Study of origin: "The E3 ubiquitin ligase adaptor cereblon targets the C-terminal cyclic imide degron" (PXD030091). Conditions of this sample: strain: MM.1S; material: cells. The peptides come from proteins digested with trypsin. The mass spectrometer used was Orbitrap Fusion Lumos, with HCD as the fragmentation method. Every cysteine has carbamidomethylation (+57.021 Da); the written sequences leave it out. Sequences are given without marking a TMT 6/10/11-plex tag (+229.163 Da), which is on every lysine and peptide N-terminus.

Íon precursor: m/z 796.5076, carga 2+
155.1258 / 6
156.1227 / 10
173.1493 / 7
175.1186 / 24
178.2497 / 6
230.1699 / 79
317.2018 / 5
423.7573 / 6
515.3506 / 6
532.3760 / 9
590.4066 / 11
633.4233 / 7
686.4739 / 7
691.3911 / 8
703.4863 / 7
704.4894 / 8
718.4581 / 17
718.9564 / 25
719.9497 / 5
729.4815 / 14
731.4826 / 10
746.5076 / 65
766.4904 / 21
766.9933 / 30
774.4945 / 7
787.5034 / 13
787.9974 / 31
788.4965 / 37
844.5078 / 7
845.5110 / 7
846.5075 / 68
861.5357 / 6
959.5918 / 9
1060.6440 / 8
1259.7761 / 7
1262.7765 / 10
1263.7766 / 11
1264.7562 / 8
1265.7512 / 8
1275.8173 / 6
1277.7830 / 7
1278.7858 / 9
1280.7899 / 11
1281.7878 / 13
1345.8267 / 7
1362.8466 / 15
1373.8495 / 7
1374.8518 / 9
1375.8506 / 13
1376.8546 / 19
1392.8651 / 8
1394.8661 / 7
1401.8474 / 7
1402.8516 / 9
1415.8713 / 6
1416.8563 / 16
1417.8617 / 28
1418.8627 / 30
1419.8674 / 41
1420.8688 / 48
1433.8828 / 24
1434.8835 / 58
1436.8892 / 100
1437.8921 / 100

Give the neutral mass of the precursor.
The calculation (m/z − 1.00728) × 2 returns 1591.001 Da.

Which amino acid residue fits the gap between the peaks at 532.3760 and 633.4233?
The residue mass of threonine (T) is 101.0477, which matches the gap of 101.0473.

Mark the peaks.
230.1699: intact tag; 846.5075: b4; 746.5076: y4; 788.4965: precursor-NH3^2 isotope; 787.9974: precursor-NH3^2; 175.1186: y1; 729.4815: y4-NH3; 787.5034: precursor-H2O^2; 731.4826: b3; 532.3760: y2; 959.5918: b5; 1060.6440: b6; 633.4233: y3; 845.5110: y5-NH3 isotope; 703.4863: a3; 844.5078: y5-NH3; 1275.8173: y7; 861.5357: y5; 423.7573: b4^2; 515.3506: y2-NH3; 317.2018: b1

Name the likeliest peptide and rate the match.
SGKDLTKR
Certainty: near certain, 99%

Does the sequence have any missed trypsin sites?
No cut occurred after K3 and K7, so the count is 2.

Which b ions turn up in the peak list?
b1, b3, b4, b5 and b6.